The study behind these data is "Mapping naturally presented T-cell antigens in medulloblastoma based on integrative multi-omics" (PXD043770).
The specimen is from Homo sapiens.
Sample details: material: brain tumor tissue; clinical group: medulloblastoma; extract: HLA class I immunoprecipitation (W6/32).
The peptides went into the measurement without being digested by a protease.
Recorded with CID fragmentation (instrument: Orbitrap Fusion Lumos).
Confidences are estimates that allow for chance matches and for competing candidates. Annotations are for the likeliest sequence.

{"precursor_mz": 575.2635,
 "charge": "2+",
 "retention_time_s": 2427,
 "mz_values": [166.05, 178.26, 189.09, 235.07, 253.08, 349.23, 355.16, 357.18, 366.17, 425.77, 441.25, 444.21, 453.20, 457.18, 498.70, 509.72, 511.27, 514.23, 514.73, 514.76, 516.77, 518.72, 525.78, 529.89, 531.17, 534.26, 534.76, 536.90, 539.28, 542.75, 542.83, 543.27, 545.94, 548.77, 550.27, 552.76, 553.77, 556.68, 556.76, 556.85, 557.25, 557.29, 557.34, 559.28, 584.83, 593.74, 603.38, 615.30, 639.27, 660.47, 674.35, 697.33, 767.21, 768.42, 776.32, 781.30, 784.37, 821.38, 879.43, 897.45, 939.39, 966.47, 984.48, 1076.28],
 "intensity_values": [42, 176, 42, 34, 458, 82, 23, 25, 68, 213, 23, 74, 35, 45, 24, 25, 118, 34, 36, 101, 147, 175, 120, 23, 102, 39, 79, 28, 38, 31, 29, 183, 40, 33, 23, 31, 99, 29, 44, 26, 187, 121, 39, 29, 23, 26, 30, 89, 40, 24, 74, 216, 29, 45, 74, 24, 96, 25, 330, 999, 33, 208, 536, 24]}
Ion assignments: y(1) +M(+15.99) at 166.05, y(2) +S at 253.08, y(3) +I at 366.17, y(4) +S at 453.20, y(6) +GE at 639.27, y(7) +H at 776.32, y(8) +Y at 939.39, y(9)++ +P at 518.72, b(4) at 511.27, b(6) +GE at 697.33, b(7) +S at 784.37, b(8) +I at 897.45, b(9) +S at 984.48, y(2)-CH4SO at 189.09, y(2)-H2O at 235.07, y(9)-H2O++ at 509.72, b(8)-H2O at 879.43, b(9)-H2O at 966.47, precursor-CH4SO++ at 543.27
Top hit: LPYHGESISM(+15.99) (confident)
Mods: oxidation on M10; Source protein: Glia-derived nexin (SERPINE2, P07093); Measured neutral mass: 1148.512 Da; Order taken from the database: G5-E6